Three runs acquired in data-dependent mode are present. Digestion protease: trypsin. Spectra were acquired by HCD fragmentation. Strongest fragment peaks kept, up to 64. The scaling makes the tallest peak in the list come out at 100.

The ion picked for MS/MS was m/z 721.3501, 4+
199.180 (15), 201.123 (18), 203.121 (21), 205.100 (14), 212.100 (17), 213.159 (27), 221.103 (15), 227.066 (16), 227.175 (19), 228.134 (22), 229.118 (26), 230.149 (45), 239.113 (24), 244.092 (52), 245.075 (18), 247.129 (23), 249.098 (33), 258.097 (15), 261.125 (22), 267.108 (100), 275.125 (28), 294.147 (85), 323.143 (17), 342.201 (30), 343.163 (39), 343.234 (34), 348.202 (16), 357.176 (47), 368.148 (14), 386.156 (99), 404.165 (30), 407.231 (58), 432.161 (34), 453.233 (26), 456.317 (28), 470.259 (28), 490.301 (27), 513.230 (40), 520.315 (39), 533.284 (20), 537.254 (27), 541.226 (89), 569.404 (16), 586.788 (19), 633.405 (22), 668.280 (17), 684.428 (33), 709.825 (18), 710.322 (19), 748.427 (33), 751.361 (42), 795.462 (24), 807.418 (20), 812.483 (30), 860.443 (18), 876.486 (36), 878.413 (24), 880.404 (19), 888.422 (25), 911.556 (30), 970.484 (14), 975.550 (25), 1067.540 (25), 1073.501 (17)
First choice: HEHHPLHGQVMDEQTMVQDILLM[Oxidation]K (almost certain, 99%)
Calculated monoisotopic mass: 2881.3673 Da; Observed mass: 2881.371 Da; Order not shown by the fragments: H1-E2, P5-L6, G8-Q9, M11-D12, E13-M16, M23-K24
Assignments: 199.180 = internal-IL-CO | 201.123 = internal-DI-CO | 227.066 = internal-DE-H2O | 227.175 = internal-IL | 228.134 = internal-QV | 229.118 = internal-DI | 230.149 = y2-CH4SO+ | 239.113 = a2+ | 244.092 = internal-QD | 245.075 = internal-DE | 247.129 = internal-HH-CO | 249.098 = b2-H2O+ | 261.125 = internal-LM[Oxidation] | 267.108 = b2+ | 275.125 = internal-HH | 294.147 = y2+ | 323.143 = internal-HGQ | 342.201 = internal-DIL | 343.163 = internal-VQD | 343.234 = y3-CH4SO+ | 348.202 = internal-HPL | 357.176 = internal-QDI | 386.156 = b3-H2O+ | 404.165 = b3+ | 407.231 = y3+ | 456.317 = y4-CH4SO+ | 470.259 = internal-QDIL | 513.230 = a4+ | 520.315 = y4+ | 533.284 = internal-PLHGQ | 537.254 = b9++ | 541.226 = b4+ | 569.404 = y5-CH4SO+ | 586.788 = b10++ | 633.405 = y5+ | 684.428 = y6-CH4SO+ | 709.825 = b12++ | 710.322 = b12++ isotope | 748.427 = y6+ | 751.361 = b6+ | 812.483 = y7-CH4SO+ | 876.486 = y7+ | 888.422 = b7+ | 911.556 = y8-CH4SO+ | 975.550 = y8+ | 1073.501 = b9+